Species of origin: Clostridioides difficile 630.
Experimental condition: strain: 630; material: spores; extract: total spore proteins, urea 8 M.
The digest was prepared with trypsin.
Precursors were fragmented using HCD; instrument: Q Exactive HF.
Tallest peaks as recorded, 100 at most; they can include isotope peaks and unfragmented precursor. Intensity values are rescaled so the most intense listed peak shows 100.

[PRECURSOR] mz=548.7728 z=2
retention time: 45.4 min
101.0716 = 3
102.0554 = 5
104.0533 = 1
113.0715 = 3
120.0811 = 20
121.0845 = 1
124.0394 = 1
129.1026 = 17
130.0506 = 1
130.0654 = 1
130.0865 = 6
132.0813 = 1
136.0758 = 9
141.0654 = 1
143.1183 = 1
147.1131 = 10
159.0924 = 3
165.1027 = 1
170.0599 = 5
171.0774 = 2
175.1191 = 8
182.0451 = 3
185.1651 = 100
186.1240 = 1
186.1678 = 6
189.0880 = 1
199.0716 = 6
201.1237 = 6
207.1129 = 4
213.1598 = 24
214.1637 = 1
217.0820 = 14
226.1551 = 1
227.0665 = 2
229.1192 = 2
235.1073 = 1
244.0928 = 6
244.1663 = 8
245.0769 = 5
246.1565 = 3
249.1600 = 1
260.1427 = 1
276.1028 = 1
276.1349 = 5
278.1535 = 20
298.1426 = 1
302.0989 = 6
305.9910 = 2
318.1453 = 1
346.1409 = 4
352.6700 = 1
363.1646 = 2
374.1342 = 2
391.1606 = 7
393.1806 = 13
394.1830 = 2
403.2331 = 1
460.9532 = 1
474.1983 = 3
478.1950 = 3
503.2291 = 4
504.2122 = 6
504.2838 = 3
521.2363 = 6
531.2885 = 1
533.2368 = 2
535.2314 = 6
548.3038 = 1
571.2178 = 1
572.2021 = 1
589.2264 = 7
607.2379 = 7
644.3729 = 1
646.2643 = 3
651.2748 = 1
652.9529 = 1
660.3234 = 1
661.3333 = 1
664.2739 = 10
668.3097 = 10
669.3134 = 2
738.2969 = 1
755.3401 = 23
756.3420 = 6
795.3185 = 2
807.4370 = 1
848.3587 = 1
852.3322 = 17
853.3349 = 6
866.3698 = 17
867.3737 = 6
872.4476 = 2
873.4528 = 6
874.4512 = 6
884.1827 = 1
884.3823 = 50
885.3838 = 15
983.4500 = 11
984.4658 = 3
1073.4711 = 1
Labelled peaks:
mz,ion
147.11,y1
278.15,y2
393.18,y3
521.24,y4
668.31,y5
755.34,y6
884.38,y7
983.45,y8
213.16,b2
129.10,y1-H2O
130.09,y1-NH3
260.14,y2-H2O
503.23,y4-H2O
504.21,y4-NH3
651.27,y5-NH3
866.37,y7-H2O
185.17,a2
189.09,internal-ES-CO
199.07,internal-ES-H2O
201.12,internal-VE-CO
207.11,internal-SF-CO
217.08,internal-ES
229.12,internal-VE
235.11,internal-SF
244.09,internal-QD
276.13,internal-FQ
363.16,internal-SFQ
391.16,internal-FQD
478.20,internal-SFQD
101.07,immonium Q
102.06,immonium E
104.05,immonium M
120.08,immonium F
121.08,immonium F iso1
186.17,a2 iso1
214.16,b2 iso1
394.18,y3 iso1
669.31,y5 iso1
756.34,y6 iso1
867.37,y7-H2O iso1
885.38,y7 iso1
Candidates, best first:
#1 LVESFQDMK, high, 99%
Modifications: none | Molecular formula: C48H77N11O16S | Precursor mass error: +3.6 ppm | Share of listed intensity explained: 71% | Bonds covered: 8 of 8 | Protein match: UDP-glucose 6-dehydrogenase (rkpK, Q183L0) | Residues: 304-312